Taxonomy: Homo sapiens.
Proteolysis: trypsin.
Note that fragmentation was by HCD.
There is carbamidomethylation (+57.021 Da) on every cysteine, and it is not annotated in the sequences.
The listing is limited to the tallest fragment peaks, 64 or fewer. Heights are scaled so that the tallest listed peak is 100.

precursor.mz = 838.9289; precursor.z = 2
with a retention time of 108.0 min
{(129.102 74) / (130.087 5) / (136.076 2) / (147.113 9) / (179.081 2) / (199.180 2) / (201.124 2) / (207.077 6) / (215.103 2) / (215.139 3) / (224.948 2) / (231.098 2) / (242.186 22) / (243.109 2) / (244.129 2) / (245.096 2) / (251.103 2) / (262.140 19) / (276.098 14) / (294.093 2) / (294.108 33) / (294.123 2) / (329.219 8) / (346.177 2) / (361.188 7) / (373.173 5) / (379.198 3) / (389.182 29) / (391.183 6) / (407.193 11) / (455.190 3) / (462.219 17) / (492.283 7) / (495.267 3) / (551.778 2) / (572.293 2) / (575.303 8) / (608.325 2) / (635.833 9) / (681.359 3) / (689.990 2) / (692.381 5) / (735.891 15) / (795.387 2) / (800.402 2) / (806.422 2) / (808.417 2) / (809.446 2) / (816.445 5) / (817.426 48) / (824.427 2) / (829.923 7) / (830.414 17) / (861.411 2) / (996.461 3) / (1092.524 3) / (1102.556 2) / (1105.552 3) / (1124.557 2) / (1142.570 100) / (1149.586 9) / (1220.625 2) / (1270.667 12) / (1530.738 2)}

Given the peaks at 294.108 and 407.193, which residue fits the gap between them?
Delta = 113.085; match: leucine or isoleucine (L/I) (residue mass 113.084).

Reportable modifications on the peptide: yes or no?
Yes. Mods: carbamylation on the N-terminus.

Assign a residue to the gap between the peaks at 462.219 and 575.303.
The match is leucine or isoleucine (L/I): gap 113.084, residue mass 113.084.

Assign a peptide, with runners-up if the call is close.
[+43.0058]-YSLKPNDQILAEDK (99%)

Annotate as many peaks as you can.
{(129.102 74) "y1-H2O" / (130.087 5) "y1-NH3" / (136.076 2) "immonium Y" / (147.113 9) "y1" / (179.081 2) "a1" / (199.180 2) "unassigned" / (201.124 2) "int. SL" / (207.077 6) "b1" / (215.103 2) "unassigned" / (215.139 3) "unassigned" / (224.948 2) "unassigned" / (231.098 2) "unassigned" / (242.186 22) "int. LK" / (243.109 2) "unassigned" / (244.129 2) "y2-H2O" / (245.096 2) "unassigned" / (251.103 2) "unassigned" / (262.140 19) "y2" / (276.098 14) "b2-H2O" / (294.093 2) "unassigned" / (294.108 33) "b2" / (294.123 2) "unassigned" / (329.219 8) "int. SLK" / (346.177 2) "unassigned" / (361.188 7) "unassigned" / (373.173 5) "y3-H2O" / (379.198 3) "a3" / (389.182 29) "b3-H2O" / (391.183 6) "y3" / (407.193 11) "b3" / (455.190 3) "int. PNDQ" / (462.219 17) "y4" / (492.283 7) "unassigned" / (495.267 3) "unassigned" / (551.778 2) "b9++" / (572.293 2) "unassigned" / (575.303 8) "y5" / (608.325 2) "b10++" / (635.833 9) "y11++" / (681.359 3) "int. PNDQIL" / (689.990 2) "unassigned" / (692.381 5) "y12++" / (735.891 15) "y13++" / (795.387 2) "unassigned" / (800.402 2) "unassigned" / (806.422 2) "unassigned" / (808.417 2) "unassigned" / (809.446 2) "unassigned" / (816.445 5) "y7" / (817.426 48) "unassigned" / (824.427 2) "unassigned" / (829.923 7) "precursor-H2O++" / (830.414 17) "precursor-NH3++" / (861.411 2) "b7" / (996.461 3) "unassigned" / (1092.524 3) "unassigned" / (1102.556 2) "b9" / (1105.552 3) "unassigned" / (1124.557 2) "y10-H2O" / (1142.570 100) "y10" / (1149.586 9) "unassigned" / (1220.625 2) "unassigned" / (1270.667 12) "y11" / (1530.738 2) "b13"}

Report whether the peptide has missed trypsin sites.
None present.

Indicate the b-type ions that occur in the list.
b1, b2, b3, b7, b9, b10 and b13.

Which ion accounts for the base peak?
The ion at m/z 1142.570 is y10, corresponding to the last 10 residues (PNDQILAEDK), charge 1+.